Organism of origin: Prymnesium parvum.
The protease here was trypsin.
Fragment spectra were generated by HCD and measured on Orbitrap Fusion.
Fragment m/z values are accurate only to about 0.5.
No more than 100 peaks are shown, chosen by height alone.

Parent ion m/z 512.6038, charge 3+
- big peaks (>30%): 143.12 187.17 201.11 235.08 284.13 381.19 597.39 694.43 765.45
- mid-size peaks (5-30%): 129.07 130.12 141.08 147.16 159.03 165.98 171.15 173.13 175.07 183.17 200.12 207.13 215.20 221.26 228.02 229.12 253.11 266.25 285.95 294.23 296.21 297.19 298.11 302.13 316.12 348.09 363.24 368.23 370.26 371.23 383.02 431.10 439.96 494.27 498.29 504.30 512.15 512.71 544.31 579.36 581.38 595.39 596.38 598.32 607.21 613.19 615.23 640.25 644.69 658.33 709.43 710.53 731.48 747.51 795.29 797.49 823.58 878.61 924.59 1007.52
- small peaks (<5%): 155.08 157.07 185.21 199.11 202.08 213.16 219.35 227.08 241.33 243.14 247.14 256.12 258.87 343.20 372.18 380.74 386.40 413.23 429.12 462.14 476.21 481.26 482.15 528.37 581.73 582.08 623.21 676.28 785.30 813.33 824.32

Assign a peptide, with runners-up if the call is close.
GGLDGEELASLLPHK
Conf.: 0.99
Lower-ranked matches: n/a

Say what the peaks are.
129.07: y1-H2O, 130.12: y1-NH3, 147.16: y1, 200.12: a3, 228.02: b3, 284.13: y2, 343.20: b4, 363.24: y3-H2O, 381.19: y3, 494.27: y4, 504.30: y9++, 597.39: y11++, 640.25: b7-H2O, 658.33: b7, 694.43: y6, 765.45: y7, 878.61: y8, 1007.52: y9

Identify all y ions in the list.
y1, y2, y3, y4, y6, y7, y8, y9 and y11.

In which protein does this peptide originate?
Glucose-6-phosphate isomerase (AB1Y20_002933, A0AB34JAH5), residues 462 to 476.

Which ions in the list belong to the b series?
b3, b4 and b7.